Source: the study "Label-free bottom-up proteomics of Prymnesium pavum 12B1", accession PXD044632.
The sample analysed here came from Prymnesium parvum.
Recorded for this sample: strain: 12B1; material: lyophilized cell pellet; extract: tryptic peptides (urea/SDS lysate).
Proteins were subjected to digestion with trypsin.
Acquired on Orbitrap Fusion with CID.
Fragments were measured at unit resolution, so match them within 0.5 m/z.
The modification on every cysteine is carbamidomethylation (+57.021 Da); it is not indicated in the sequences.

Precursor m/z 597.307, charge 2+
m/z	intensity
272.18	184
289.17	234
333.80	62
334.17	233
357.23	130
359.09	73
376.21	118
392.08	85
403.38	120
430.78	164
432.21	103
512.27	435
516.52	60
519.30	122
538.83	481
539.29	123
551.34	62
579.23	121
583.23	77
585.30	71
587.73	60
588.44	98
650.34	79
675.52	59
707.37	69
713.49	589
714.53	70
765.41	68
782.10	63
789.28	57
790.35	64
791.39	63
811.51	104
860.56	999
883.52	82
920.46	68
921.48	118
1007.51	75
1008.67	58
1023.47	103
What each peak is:
334.17: b3
403.38: a4
430.78: y7 2+
432.21: y3
512.27: y8 2+
519.30: y4
538.83: y9-H2O 2+
588.44: parent-H2O 2+
650.34: y5
675.52: b6
860.56: y7
920.46: a8
1023.47: y8
Top hit: VAYPLMSWAR
Reliability: near certain, 99%
Lower-ranked matches: nothing close
Mods: none; Formula: C56H84N14O13S; Explained intensity: 51%; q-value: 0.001; Protein: Mitochondrial fission process protein 1 (AB1Y20_008337, A0AB34IU19); Protein positions: 91-100; Organism: Prymnesium parvum; Observed mass: 1192.599 Da